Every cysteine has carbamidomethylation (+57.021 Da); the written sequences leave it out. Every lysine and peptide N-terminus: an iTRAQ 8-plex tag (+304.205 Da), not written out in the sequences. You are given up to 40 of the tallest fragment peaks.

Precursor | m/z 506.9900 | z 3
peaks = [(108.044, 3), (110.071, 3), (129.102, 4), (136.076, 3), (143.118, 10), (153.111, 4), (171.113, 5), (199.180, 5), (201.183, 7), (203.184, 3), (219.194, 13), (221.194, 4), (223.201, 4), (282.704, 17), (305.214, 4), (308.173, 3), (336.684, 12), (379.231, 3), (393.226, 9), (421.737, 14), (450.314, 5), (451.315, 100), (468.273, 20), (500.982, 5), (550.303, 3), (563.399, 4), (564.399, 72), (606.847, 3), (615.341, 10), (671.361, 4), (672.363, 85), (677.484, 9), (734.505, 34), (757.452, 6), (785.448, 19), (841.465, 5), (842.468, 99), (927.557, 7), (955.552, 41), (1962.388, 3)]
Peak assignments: y_1 (451.315), y_2 (564.399), y_2^2 (282.704), y_3 (677.484), y_4 (734.505), b_1 (468.273), b_2 (615.341), b_3 (672.363), b_4 (785.448), b_5 (842.468), b_6 (955.552), a_4 (757.452), a_6 (927.557), p-18^3 (500.982), internal-GI-28 (143.118), internal-GI (171.113), immonium Y (136.076), cleaved tag (305.214)
Call: YFGIGLIK
Certainty: confident
Modifications: only the fixed ones | Formula: C60[13C]14H119N15[15N]2O16 | Calculated monoisotopic mass: 1517.9431 Da | Error: +3.3 ppm

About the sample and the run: Species: Phaeodactylum tricornutum. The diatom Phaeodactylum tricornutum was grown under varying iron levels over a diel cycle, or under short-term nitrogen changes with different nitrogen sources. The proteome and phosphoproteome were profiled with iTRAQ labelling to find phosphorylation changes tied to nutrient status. Recorded on LTQ Orbitrap Velos.